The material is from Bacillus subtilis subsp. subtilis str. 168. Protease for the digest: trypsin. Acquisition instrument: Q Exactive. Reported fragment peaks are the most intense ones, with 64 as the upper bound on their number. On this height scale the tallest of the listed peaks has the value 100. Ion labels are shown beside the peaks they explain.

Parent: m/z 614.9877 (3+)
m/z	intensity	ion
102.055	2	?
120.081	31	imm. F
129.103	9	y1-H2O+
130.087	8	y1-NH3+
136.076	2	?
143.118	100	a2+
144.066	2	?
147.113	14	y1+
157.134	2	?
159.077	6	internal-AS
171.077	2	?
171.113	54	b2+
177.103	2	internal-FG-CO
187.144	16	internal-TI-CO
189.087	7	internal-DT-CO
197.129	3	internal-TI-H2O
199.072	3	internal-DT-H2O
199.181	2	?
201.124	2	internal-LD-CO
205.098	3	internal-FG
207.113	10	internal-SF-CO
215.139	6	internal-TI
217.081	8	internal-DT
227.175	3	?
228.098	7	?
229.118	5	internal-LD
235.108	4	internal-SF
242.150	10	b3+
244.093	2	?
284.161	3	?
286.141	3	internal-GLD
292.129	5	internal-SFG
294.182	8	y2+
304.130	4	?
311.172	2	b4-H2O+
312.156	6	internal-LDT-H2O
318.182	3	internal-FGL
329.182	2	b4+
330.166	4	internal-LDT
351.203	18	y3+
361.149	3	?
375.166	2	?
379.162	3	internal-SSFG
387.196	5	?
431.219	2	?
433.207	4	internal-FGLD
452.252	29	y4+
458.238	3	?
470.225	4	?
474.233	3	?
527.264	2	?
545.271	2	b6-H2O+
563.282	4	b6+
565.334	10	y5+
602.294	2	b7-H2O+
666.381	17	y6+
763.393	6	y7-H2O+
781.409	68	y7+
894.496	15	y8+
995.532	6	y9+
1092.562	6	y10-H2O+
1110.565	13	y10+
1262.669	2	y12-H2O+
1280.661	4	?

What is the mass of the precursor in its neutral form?
1841.941 Da, from (m/z − 1.00728) × 3.

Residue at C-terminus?
Lysine (K)

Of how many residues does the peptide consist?
A total of 18 residues.

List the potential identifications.
1) AVASSFGLDTIDTLTGFK (confidence 99%)